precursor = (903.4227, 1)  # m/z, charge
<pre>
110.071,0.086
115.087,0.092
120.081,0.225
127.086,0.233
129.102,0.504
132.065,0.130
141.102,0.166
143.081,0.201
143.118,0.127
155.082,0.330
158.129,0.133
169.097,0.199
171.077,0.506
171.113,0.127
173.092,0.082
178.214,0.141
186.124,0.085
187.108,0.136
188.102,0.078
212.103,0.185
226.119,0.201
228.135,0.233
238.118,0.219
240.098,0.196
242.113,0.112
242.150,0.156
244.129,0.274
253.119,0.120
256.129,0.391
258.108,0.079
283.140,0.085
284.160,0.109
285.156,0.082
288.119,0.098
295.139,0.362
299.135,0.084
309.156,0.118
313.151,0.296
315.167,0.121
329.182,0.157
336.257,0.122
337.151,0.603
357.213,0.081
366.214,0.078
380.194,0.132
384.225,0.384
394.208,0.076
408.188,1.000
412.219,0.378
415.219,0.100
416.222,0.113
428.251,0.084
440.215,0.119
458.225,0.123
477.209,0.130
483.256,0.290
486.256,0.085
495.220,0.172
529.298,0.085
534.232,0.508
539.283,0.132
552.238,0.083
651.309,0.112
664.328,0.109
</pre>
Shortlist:
1. (pyro)-QQPASGVAY | 99%
Modified residues: cyclisation to pyroglutamate on the N-terminus; Monoisotopic mass: 902.4134 Da; Share of listed intensity explained: 48%; Cleavages seen: 6 of 8; Precursor neutral mass: 902.415 Da
Annotated peaks: a(2)+ 212.103; internal-SGV-H2O 226.119; internal-GVA 228.135; internal-PAS-H2O 238.118; b(2)+ 240.098; internal-SGV 244.129; y(2)+ 253.119; internal-PAS 256.129; a(3)+ 309.156; internal-PASG 313.151; internal-ASGV 315.167; b(3)+ 337.151; a(4)+ 380.194; b(4)+ 408.188; internal-PASGV 412.219; b(5)-H2O+ 477.209; internal-PASGVA 483.256; b(5)+ 495.220; b(6)-H2O+ 534.232; b(6)+ 552.238; b(7)+ 651.309; y(7)+ 664.328

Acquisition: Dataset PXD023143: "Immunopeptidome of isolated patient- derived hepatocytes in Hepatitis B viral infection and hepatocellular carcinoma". Biological source: Homo sapiens. Experimental condition: extract: HLA-I bound peptides (immunoprecipitation). Sample preparation did not include digestion with a protease. Recorded with HCD fragmentation (instrument: Orbitrap Fusion Lumos).